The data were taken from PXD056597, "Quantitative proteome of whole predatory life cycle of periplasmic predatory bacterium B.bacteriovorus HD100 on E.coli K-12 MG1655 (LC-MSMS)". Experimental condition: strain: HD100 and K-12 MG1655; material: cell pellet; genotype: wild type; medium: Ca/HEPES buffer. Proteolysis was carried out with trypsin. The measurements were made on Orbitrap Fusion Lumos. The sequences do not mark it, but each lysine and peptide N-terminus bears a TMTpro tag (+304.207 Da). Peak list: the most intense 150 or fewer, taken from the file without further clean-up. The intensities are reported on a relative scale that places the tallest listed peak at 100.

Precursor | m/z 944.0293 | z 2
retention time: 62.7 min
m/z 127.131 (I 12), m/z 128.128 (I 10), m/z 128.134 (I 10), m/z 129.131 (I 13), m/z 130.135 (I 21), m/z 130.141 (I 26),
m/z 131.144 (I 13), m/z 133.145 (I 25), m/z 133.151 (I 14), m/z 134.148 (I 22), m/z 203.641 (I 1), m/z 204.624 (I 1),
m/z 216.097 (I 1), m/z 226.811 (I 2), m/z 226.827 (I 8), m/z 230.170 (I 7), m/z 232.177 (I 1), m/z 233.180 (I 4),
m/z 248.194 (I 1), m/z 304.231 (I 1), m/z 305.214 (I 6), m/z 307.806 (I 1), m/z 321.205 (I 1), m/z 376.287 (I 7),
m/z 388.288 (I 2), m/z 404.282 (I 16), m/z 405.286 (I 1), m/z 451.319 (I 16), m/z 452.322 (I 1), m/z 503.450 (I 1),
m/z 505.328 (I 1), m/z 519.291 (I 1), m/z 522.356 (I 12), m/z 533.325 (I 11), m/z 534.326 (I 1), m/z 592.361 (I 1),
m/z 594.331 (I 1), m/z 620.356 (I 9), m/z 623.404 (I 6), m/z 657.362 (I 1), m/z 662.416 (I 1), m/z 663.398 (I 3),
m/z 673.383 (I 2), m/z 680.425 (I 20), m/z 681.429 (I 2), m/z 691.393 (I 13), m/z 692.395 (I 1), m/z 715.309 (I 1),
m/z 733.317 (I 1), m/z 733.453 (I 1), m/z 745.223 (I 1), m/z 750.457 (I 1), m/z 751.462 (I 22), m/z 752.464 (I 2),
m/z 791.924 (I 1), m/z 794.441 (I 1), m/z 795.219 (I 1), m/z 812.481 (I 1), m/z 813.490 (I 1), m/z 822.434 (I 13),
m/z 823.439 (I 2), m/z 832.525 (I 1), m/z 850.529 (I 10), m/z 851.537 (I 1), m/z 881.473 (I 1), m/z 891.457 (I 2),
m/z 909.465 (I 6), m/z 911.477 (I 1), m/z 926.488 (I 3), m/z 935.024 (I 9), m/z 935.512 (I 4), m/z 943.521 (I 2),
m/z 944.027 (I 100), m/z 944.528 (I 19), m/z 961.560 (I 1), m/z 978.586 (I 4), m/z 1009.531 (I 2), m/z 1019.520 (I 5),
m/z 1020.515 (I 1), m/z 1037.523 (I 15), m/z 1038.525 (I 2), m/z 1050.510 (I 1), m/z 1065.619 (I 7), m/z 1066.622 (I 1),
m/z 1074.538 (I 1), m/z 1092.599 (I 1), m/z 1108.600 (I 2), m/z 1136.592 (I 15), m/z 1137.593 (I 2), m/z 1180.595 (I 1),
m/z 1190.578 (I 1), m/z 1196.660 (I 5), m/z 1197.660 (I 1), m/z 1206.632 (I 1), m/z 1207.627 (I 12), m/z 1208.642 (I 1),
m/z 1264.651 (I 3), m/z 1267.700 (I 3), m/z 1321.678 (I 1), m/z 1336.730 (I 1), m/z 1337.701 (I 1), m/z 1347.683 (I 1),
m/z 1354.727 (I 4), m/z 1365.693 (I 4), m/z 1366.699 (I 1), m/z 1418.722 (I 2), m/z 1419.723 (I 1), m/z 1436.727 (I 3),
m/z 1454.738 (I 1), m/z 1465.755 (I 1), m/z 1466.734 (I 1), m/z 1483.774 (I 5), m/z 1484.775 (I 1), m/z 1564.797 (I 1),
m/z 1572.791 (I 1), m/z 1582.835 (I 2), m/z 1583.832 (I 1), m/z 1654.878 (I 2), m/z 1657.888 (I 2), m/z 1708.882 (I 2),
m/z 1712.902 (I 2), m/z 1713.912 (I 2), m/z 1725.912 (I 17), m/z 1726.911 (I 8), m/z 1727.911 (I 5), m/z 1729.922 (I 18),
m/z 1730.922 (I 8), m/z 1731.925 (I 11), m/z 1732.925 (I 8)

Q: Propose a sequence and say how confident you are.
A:
  VESAMSQVAGTAK, high, 99%

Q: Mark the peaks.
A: 127.131 -> reporter ion | 128.128 -> reporter ion | 128.134 -> reporter ion | 129.131 -> reporter ion | 130.135 -> reporter ion | 130.141 -> reporter ion | 131.144 -> reporter ion | 133.145 -> reporter ion | 133.151 -> reporter ion | 134.148 -> reporter ion | 216.097 -> internal SQ | 305.214 -> whole tag | 376.287 -> a1 | 404.282 -> b1 | 405.286 -> b1 iso1 | 451.319 -> y1 | 452.322 -> y1 iso1 | 505.328 -> a2 | 522.356 -> y2 | 533.325 -> b2 | 534.326 -> b2 iso1 | 592.361 -> a3 | 620.356 -> b3 | 623.404 -> y3 | 662.416 -> y4-18 | 663.398 -> y4-17 | 673.383 -> b4-18 | 680.425 -> y4 | 681.429 -> y4 iso1 | 691.393 -> b4 | 692.395 -> b4 iso1 | 733.453 -> y5-18 | 751.462 -> y5 | 752.464 -> y5 iso1 | 794.441 -> a5 | 822.434 -> b5 | 823.439 -> b5 iso1 | 832.525 -> y6-18 | 850.529 -> y6 | 851.537 -> y6 iso1 | 881.473 -> a6 | 891.457 -> b6-18 | 909.465 -> b6 | 935.024 -> p-18^2 | 935.512 -> p-17^2 | 944.027 -> p^2 | 944.528 -> p^2 iso1 | 961.560 -> y7-17 | 978.586 -> y7 | 1009.531 -> a7 | 1019.520 -> b7-18 | 1020.515 -> b7-18 iso1 | 1037.523 -> b7 | 1038.525 -> b7 iso1 | 1065.619 -> y8 | 1066.622 -> y8 iso1 | 1108.600 -> a8 | 1136.592 -> b8 | 1137.593 -> b8 iso1 | 1196.660 -> y9 | 1197.660 -> y9 iso1 | 1207.627 -> b9 | 1264.651 -> b10 | 1267.700 -> y10 | 1336.730 -> y11-18 | 1337.701 -> y11-17 | 1347.683 -> b11-18 | 1354.727 -> y11 | 1365.693 -> b11 | 1366.699 -> b11 iso1 | 1418.722 -> b12-18 | 1419.723 -> b12-18 iso1 | 1436.727 -> b12 | 1465.755 -> y12-18 | 1466.734 -> y12-17 | 1483.774 -> y12 | 1484.775 -> y12 iso1

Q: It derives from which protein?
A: Large ribosomal subunit protein uL11 (rplK, P62432), residues 121 to 133.

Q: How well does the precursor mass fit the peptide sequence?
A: Referenced to the computed m/z of 944.0287, the error is +0.6 ppm.